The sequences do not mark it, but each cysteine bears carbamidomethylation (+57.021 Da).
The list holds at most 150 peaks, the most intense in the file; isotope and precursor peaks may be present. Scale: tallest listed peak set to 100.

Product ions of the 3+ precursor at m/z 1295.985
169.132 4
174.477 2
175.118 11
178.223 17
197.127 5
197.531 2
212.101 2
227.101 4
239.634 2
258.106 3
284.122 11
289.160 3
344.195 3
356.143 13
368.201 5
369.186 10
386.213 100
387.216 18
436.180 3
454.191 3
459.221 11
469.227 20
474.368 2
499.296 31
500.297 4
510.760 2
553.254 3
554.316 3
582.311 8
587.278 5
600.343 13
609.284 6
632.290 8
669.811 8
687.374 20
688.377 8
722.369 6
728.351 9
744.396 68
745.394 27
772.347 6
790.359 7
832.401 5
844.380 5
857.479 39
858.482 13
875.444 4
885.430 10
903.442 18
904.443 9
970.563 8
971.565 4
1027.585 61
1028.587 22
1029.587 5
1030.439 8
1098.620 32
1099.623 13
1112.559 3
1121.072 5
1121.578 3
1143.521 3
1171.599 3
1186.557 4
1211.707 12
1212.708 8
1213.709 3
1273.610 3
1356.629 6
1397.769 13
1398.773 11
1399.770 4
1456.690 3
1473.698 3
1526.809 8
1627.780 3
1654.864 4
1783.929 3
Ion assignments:
169.132: int(PV-CO)
175.118: y_1
197.127: int(PV)
212.101: int(PN)
227.101: int(PE)
258.106: int(QE)
284.122: int(PAD)
289.160: y_2
344.195: y_6++
356.143: int(PEE)
368.201: y_3-H2O
369.186: y_3-NH3
386.213: y_3
387.216: y_3 13C
459.221: int(PVFD)
469.227: b_4
499.296: y_4
500.297: y_4 13C
554.316: a_5
582.311: b_5
587.278: int(PVFDGA)
600.343: y_5
632.290: int(PEELY)
687.374: y_6
688.377: y_6 13C
744.396: y_7
745.394: y_7 13C
832.401: b_7
857.479: y_8
858.482: y_8 13C
875.444: a_8
885.430: b_8-H2O
903.442: b_8
904.443: b_8 13C
970.563: y_9
971.565: y_9 13C
1027.585: y_10
1028.587: y_10 13C
1029.587: y_10 13C2
1098.620: y_11
1099.623: y_11 13C
1112.559: y_22-NH3++
1121.072: y_22++
1121.578: y_22++ 13C
1171.599: y_23++
1186.557: b_11
1211.707: y_12
1212.708: y_12 13C
1213.709: y_12 13C2
1356.629: b_13-H2O
1397.769: y_14
1398.773: y_14 13C
1399.770: y_14 13C2
1473.698: b_14
1526.809: y_15
1627.780: b_16-H2O
1654.864: y_16
Sequence: LPEELYSAPADSTVATPVFDGAQEGELAGLLGSTLPNR
ID confidence: high, 99%
Chemical formula: C171H269N43O60
Protein match: DNA-directed RNA polymerase subunit beta (rpoB, P60281)
Species: Mycolicibacterium smegmatis
Neutral mass: 3884.933 Da
Order not fixed by the main ion series: L1-E4, Y6-S7, P9-D11, S12-V14, P17-A22, G25-E26

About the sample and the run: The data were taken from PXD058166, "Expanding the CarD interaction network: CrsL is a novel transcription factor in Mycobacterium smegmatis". Sample species: Mycolicibacterium smegmatis. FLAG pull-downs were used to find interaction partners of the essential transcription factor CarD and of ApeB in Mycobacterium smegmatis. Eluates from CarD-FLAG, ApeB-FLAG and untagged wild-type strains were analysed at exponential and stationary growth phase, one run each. The sample: material: cells; genotype: CarD-FLAG; treatment: anhydrotetracycline induction; dose: 1 ng/mL anhydrotetracycline; time: stationary phase (24 h); medium: Middlebrook 7H9 with 0.2% glycerol and 0.05% Tween 80; extract: anti-FLAG immunoprecipitation eluate. Protease for the digest: trypsin. Instrument: Orbitrap Fusion Lumos; fragmentation: HCD.